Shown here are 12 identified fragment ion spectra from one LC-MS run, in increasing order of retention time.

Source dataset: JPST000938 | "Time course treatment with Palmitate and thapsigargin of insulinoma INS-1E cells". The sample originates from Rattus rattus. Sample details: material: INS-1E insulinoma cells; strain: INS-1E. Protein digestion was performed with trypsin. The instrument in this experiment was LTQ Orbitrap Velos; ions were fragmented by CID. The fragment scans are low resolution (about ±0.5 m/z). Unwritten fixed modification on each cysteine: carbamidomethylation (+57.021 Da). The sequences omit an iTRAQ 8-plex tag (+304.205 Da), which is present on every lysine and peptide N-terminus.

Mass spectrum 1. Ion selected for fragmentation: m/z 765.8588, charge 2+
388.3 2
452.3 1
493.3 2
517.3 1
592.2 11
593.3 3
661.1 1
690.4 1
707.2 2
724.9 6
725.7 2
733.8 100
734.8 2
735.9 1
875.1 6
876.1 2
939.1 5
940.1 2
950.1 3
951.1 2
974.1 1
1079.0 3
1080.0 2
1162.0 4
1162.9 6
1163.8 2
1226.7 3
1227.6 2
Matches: {"M[+15.9949]ENEDVFGNR": "90%"}
Mass error: -3.7 ppm; Intensity explained: 17%
Fragment assignments: y4 = 493.3, y5 = 592.2, y5 isotope = 593.3, y6 = 707.2, b5 = 939.1, b5 isotope = 940.1, y8 = 950.1, y8 isotope = 951.1

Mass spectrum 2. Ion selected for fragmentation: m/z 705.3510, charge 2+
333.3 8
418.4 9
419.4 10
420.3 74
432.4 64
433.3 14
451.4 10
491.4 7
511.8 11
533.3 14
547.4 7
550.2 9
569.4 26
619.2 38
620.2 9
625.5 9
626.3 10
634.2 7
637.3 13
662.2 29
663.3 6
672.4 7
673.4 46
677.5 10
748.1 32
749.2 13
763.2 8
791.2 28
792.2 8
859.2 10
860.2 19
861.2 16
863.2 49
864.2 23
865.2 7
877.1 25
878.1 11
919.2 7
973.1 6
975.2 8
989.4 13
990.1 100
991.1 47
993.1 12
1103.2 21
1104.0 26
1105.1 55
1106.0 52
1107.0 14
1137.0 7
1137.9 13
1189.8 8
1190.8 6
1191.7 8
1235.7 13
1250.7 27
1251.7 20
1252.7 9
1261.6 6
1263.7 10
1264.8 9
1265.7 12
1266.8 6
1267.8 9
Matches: {"QWEETQER": "99%"}
Mass error: -1.1 ppm; Intensity explained: 21%
Fragment assignments: y3 = 432.4, y4 = 533.3, b2 = 619.2, b2 isotope = 620.2, y5 = 662.2, y5 isotope = 663.3, b3 = 748.1, b3 isotope = 749.2, y6 = 791.2, y6 isotope = 792.2, b7 = 1235.7

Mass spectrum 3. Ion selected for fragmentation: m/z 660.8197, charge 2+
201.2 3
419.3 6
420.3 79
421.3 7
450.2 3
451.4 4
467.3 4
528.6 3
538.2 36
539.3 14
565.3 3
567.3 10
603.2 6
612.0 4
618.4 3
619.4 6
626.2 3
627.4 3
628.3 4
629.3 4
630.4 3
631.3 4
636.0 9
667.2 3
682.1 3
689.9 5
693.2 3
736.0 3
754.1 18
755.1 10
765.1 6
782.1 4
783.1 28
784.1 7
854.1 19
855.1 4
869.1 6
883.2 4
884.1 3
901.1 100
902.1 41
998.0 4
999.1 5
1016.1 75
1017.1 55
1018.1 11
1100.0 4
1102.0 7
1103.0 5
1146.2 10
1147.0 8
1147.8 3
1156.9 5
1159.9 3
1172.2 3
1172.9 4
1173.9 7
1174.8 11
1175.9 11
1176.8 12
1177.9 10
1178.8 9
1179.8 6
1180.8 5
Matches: {"DFSEAYER": "99%"}
Mass error: -3.9 ppm; Intensity explained: 54%
Fragment assignments: b1 = 420.3, b1 isotope = 421.3, y4 = 538.2, y4 isotope = 539.3, b2 = 567.3, a3 = 626.2, b3-H2O = 636.0, y5 = 667.2, y6-H2O = 736.0, y6 = 754.1, y6 isotope = 755.1, b4-H2O = 765.1, b4 = 783.1, b4 isotope = 784.1, b5 = 854.1, b5 isotope = 855.1, y7-H2O = 883.2, y7 = 901.1, y7 isotope = 902.1, b7 = 1146.2

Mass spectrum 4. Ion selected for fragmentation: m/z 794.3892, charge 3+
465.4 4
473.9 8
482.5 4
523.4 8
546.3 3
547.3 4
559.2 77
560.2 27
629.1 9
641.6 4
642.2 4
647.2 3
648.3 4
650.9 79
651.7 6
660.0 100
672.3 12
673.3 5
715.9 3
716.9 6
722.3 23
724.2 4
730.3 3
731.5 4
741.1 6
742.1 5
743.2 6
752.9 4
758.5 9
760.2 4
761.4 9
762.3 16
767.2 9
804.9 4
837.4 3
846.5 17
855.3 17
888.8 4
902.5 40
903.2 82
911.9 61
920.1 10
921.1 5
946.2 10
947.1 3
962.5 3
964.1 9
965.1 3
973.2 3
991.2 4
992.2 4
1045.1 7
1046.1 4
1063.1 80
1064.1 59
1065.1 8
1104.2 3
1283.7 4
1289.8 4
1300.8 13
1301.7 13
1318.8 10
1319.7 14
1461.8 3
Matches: {"TNQNDSVPETAM[+15.9949]TLPSEAR": "99%"}
Mass error: -1.1 ppm; Intensity explained: 72%
Fragment assignments: y5 = 559.2, y5 isotope = 560.2, b3 = 648.3, y12-H2O 2+ = 650.9, y12 2+ = 660.0, y6 = 672.3, y6 isotope = 673.3, b11-H2O 2+ = 722.3, b11 2+ = 731.5, y14 2+ = 752.9, b4 = 762.3, b12 2+ = 804.9, b13-H2O 2+ = 846.5, b13 2+ = 855.3, b14-H2O 2+ or y8-NH3 = 903.2, b14 2+ = 911.9, y8 = 920.1, y8 isotope = 921.1, b6 = 964.1, b6 isotope = 965.1, b7 = 1063.1, b7 isotope = 1064.1, b11 = 1461.8

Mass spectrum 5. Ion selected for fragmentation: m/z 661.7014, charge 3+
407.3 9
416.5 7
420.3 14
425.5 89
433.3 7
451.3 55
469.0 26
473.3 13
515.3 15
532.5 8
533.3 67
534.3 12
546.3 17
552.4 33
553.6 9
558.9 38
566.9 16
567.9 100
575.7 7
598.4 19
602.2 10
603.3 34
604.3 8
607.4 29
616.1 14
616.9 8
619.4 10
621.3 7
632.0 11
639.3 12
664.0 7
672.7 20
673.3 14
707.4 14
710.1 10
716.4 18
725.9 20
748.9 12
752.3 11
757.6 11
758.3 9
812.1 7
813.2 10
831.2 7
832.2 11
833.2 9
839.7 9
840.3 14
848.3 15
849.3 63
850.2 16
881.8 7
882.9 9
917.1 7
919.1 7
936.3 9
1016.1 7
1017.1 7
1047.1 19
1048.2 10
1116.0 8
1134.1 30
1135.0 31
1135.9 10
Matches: {"DIPSDSQSPISTK": "99%"}
Mass error: +2.1 ppm; Intensity explained: 59%
Fragment assignments: b1 = 420.3, y5 2+ = 425.5, y1-H2O = 433.3, y1 = 451.3, y6 2+ = 469.0, b2-H2O or b7-H2O 2+ = 515.3, b2 = 533.3, b2 isotope = 534.3, y2 = 552.4, b8-H2O 2+ = 558.9, b8 2+ = 567.9, b9-H2O 2+ = 607.4, b9 2+ = 616.1, y3-H2O = 621.3, y3 = 639.3, b10-H2O 2+ = 664.0, b10 2+ = 672.7, b11-H2O 2+ = 707.4, b11 2+ = 716.4, y11 2+ = 725.9, y4 = 752.3, y5 = 849.3, y5 isotope = 850.2

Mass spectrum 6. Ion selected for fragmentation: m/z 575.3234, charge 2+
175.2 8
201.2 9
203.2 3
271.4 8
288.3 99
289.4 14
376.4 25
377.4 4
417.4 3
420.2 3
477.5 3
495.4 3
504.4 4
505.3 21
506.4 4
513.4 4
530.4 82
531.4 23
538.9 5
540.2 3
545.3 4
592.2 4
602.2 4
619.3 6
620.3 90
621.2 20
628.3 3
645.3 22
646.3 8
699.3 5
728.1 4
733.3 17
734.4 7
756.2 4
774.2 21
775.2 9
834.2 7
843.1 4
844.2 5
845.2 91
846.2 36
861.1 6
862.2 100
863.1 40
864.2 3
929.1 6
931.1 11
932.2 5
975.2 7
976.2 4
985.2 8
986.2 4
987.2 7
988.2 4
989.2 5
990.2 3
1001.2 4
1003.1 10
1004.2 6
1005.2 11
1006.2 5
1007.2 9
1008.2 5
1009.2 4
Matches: {"AEDLELR": "99%"}
Mass error: -1.9 ppm; Intensity explained: 64%
Fragment assignments: y1 = 175.2, y2 = 288.3, b1 = 376.4, b1 isotope = 377.4, y3 = 417.4, b2 = 505.3, b2 isotope = 506.4, y4-NH3 = 513.4, y4 = 530.4, y4 isotope = 531.4, a3 = 592.2, b3-H2O = 602.2, b3 = 620.3, b3 isotope = 621.2, y5-NH3 = 628.3, y5 = 645.3, y5 isotope = 646.3, b4 = 733.3, b4 isotope = 734.4, y6 = 774.2, y6 isotope = 775.2, b5 = 862.2, b5 isotope = 863.1

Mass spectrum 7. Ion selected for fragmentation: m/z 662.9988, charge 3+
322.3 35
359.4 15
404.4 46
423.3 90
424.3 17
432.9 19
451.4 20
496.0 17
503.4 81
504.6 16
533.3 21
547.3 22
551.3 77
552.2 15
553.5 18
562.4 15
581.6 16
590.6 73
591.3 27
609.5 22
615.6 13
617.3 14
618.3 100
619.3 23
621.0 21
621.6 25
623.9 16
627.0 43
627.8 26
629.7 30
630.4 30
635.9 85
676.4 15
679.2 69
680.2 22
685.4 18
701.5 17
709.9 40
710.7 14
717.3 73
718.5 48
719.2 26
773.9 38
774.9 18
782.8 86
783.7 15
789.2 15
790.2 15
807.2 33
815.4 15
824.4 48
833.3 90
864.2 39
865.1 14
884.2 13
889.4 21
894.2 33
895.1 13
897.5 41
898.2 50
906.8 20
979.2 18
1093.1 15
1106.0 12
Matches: {"VVDVM[+15.9949]DNSQQQTFR": "99%"}
Mass error: -1.9 ppm; Intensity explained: 60%
Fragment assignments: y2 = 322.3, b1 or y6 2+ = 404.4, y3 = 423.3, y3 isotope = 424.3, b2 = 503.4, y8 2+ = 504.6, y4-H2O = 533.3, b7 2+ = 547.3, y4 = 551.3, y4 isotope = 552.2, y9 2+ = 562.4, b8 2+ = 590.6, b3 = 618.3, b3 isotope = 619.3, y10 2+ = 635.9, y5 = 679.2, y5 isotope = 680.2, y11 2+ = 685.4, b10-H2O 2+ = 709.9, b4 = 717.3, b11-H2O 2+ = 773.9, b11 2+ = 782.8, y6 = 807.2, b12-H2O 2+ = 824.4, b12 2+ = 833.3, b13 2+ = 906.8

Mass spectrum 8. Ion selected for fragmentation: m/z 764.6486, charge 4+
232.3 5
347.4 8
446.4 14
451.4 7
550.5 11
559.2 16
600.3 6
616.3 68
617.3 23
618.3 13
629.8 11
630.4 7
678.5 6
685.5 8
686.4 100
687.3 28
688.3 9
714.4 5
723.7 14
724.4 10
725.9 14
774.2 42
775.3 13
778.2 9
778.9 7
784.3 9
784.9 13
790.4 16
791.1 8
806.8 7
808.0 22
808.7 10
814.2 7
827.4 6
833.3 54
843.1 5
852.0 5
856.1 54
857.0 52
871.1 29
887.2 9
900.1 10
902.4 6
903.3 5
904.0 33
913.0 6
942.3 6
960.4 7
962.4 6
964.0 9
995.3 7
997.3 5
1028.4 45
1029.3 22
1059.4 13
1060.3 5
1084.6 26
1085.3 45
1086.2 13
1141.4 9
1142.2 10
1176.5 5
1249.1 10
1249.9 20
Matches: {"FEFTPGRDTAEGVSQELISAGLVDGR": "99%"}
Mass error: +2.9 ppm; Intensity explained: 36%
Fragment assignments: y2 = 232.3, y3 = 347.4, y4 = 446.4, y5 = 559.2, y6 = 616.3, y6 isotope = 617.3, b9 2+ = 678.5, y8 = 774.2, y8 isotope = 775.3, b13 2+ = 856.1, y9 = 887.2, b14 2+ = 900.1, b15 2+ = 964.0, b16 2+ = 1028.4, b17 2+ = 1085.3, b18 2+ = 1141.4, b21 2+ = 1249.1

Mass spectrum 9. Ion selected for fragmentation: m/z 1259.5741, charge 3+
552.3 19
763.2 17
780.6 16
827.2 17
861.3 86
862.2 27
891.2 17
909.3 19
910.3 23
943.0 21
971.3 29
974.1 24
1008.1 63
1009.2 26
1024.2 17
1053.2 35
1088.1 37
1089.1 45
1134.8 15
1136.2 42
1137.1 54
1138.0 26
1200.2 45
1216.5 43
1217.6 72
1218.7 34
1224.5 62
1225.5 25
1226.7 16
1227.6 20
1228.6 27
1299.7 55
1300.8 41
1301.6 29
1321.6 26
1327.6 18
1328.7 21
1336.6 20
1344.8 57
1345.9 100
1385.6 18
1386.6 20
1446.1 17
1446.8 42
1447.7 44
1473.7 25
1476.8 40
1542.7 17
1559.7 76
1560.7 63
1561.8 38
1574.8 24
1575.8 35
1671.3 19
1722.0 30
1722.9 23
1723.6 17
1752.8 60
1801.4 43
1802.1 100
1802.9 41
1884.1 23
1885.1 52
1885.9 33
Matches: {"TEESSAVQYFQFYGYLSQQQNM[+15.9949]M[+15.9949]QDYVR": "99%"}
Mass error: -1.9 ppm; Intensity explained: 45%
Fragment assignments: y4 = 552.3, y12 2+ = 780.6, y6 = 827.2, b6 or y14-H2O 2+ = 909.3, b13 2+ = 943.0, b14 2+ = 971.3, b15 2+ = 1053.2, y9 = 1216.5, b18 2+ = 1217.6, b9 = 1299.7, b9 isotope = 1300.8, y10-NH3 = 1327.6, y10 = 1344.8, y21 2+ = 1385.6, b10 = 1446.8, b10 isotope = 1447.7, y12-NH3 = 1542.7, y12 = 1559.7, y12 isotope = 1560.7, b11 = 1574.8, b12 = 1722.0, b12 isotope = 1722.9, b26 2+ = 1752.8, b27 2+ = 1802.1, b13 = 1885.1, b13 isotope = 1885.9

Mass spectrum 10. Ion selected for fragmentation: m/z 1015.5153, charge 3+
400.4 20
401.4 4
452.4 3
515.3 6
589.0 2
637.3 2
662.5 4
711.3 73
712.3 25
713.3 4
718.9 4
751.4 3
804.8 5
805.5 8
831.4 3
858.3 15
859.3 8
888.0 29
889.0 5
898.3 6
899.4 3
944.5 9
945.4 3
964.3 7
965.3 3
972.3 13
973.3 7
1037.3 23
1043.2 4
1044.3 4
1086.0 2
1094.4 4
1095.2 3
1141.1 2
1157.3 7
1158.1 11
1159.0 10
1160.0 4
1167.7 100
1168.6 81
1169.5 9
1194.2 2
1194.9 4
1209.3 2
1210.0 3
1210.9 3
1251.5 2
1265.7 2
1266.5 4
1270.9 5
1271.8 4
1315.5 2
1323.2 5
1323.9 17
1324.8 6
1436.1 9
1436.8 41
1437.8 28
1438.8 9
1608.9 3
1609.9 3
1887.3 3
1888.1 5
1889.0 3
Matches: {"M[+15.9949]YSYVTEELPQLINANFPVDPQR": "99%"}
Mass error: -0.9 ppm; Intensity explained: 64%
Fragment assignments: y3 = 400.4, y3 isotope = 401.4, y4 = 515.3, y6 = 711.3, y6 isotope = 712.3, y14 2+ = 804.8, b11 2+ = 831.4, y7 = 858.3, y7 isotope = 859.3, b12 2+ = 888.0, b13 2+ = 944.5, b5 = 964.3, b5 isotope = 965.3, y8 = 972.3, y8 isotope = 973.3, b15 2+ or a6 = 1037.3, y10 = 1157.3, b17 2+ = 1167.7, b19 2+ = 1265.7, b20 2+ = 1323.2, b22 2+ = 1436.1, b9 = 1436.8, b9 isotope = 1437.8, y14 = 1608.9, y14 isotope = 1609.9, b13 = 1888.1, b13 isotope = 1889.0

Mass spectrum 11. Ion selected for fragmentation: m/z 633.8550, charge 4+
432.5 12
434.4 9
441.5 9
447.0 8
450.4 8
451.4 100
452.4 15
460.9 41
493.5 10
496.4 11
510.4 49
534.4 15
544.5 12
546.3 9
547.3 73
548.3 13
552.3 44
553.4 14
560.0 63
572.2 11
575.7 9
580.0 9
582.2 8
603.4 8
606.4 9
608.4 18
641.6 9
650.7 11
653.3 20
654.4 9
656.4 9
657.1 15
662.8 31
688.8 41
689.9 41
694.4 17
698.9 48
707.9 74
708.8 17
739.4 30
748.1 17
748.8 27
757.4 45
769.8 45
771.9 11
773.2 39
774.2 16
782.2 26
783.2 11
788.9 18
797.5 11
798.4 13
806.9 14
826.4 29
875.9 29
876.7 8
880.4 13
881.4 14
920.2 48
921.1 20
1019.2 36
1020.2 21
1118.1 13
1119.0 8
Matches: {"ELPEFVVYQEIVETTK": "99%"}
Mass error: -3.0 ppm; Intensity explained: 52%
Fragment assignments: y1 = 451.4, y1 isotope = 452.4, b2 = 547.3, b2 isotope = 548.3, y2 = 552.3, y2 isotope = 553.4, y3 = 653.3, y3 isotope = 654.4, y9 2+ = 707.9, y10 2+ = 757.4, b10 2+ = 769.8, b4 = 773.2, b4 isotope = 774.2, y4 = 782.2, y4 isotope = 783.2, y11 2+ = 806.9, b11 2+ = 826.4, b12 2+ = 875.9, y12 2+ = 880.4, y5 = 881.4, b5 = 920.2, b5 isotope = 921.1, b6 = 1019.2, b6 isotope = 1020.2

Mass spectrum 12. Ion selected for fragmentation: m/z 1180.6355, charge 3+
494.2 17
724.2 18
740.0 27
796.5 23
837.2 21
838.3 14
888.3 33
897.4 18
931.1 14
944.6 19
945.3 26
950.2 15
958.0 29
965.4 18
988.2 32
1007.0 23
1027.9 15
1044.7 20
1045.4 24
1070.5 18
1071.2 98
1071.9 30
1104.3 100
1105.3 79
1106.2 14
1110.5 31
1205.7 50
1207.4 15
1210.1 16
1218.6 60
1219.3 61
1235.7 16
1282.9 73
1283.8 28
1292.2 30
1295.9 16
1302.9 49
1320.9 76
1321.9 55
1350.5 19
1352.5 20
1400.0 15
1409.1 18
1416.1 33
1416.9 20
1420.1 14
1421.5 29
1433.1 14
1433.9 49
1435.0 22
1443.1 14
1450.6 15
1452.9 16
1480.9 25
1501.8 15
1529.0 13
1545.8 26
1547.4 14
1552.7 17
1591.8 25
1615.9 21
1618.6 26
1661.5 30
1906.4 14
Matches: {"FM[+15.9949]CAQLPNPVLDSISIIDTPGILSGEK": "90%"}
Mass error: -0.8 ppm; Intensity explained: 35%
Fragment assignments: b13 2+ = 897.4, b14-H2O 2+ = 945.3, b17 2+ = 1110.5, y9 = 1205.7, b19 2+ = 1218.6, y21 2+ = 1235.7, b8 or y22-H2O 2+ = 1282.9, y22 2+ = 1292.2, b21 2+ = 1295.9, y10 = 1320.9, y10 isotope = 1321.9, b22 2+ = 1352.5, b23-H2O 2+ = 1400.0, b23 2+ = 1409.1, y11 = 1433.9, y11 isotope = 1435.0, b25 2+ = 1480.9, y12-H2O = 1529.0, b11 = 1591.8